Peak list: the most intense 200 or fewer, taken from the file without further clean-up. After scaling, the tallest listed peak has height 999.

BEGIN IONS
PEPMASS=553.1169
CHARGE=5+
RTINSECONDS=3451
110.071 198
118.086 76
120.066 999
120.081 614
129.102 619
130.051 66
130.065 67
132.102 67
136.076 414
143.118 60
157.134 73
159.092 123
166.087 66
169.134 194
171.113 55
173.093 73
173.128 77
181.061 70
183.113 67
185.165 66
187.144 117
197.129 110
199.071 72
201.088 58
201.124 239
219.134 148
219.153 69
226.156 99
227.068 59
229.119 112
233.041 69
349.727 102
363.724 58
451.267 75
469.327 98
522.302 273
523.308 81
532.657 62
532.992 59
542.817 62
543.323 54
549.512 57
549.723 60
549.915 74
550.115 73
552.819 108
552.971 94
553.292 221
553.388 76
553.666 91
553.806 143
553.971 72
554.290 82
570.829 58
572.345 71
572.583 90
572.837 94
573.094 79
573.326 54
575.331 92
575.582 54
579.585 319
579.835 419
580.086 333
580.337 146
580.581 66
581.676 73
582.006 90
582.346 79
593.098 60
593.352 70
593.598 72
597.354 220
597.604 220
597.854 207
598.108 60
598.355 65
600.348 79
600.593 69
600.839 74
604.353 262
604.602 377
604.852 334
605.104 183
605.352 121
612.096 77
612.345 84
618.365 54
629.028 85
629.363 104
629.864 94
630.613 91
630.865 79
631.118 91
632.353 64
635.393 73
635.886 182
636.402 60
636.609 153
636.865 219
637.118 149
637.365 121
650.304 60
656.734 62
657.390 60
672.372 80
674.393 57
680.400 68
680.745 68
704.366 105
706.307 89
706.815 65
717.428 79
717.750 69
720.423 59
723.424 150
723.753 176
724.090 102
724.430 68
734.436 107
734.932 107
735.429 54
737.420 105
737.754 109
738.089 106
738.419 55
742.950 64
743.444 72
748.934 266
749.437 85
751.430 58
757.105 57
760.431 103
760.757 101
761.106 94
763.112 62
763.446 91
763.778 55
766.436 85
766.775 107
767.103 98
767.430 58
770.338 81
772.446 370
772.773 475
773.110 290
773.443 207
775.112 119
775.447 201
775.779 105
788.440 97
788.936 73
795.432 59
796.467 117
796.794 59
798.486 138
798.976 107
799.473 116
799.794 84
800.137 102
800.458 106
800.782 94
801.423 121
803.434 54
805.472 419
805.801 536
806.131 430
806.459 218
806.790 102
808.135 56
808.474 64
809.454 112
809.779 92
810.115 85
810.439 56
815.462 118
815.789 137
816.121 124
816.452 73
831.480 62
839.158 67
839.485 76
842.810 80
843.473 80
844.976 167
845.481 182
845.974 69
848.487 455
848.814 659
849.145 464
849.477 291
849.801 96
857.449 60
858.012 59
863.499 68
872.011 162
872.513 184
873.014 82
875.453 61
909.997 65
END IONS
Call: RALKAWSVARLSQKFPKAEFVEVT - highly likely
Modified residues: none | Theoretical neutral mass: 2760.5439 Da | Backbone bonds with an ion: 12 of 23 | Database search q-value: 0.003 | Protein: Albumin (ALB, P02769) | Species: Bos taurus | Neutral mass: 2760.548 Da
Ions assigned: 120.07 = y1, 219.13 = y2, 469.33 = b4, 363.72 = b6 2+, 734.44 = b13 2+, 798.49 = b14 2+, 532.66 = b14 3+, 872.01 = b15 2+, 581.68 = b15 3+, 656.73 = b17 3+, 680.40 = b18 3+, 723.42 = b19 3+, 772.45 = b20 3+, 805.47 = b21 3+, 848.49 = b22 3+, 201.12 = y2-H2O, 803.43 = y14-NH3 2+, 618.37 = b11-NH3 2+, 863.50 = b15-NH3 2+, 549.51 = p-H2O 5+, 549.72 = p-NH3 5+, 672.37 = int PKAEFV, 120.08 = imm F, 159.09 = imm W, 532.99 = b14 3+ M+1, 582.01 = b15 3+ M+1, 723.75 = b19 3+ M+1, 724.09 = b19 3+ M+2, 724.43 = b19 3+ M+3, 734.93 = b13 2+ M+1, 735.43 = b13 2+ M+2, 805.80 = b21 3+ M+1, 806.13 = b21 3+ M+2, 806.46 = b21 3+ M+3, 848.81 = b22 3+ M+1, 849.15 = b22 3+ M+2, 849.48 = b22 3+ M+3, 872.51 = b15 2+ M+1, 873.01 = b15 2+ M+2

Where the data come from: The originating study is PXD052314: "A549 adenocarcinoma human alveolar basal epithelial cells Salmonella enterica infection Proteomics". Organisms in this study: Escherichia coli and Homo sapiens. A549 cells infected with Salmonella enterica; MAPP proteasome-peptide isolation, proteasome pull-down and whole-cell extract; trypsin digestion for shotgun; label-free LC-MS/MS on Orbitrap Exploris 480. Sample details: strain: A549; material: cells. Prep note: protease digestion skipped. Fragmentation: HCD; instrument: Orbitrap Exploris 480.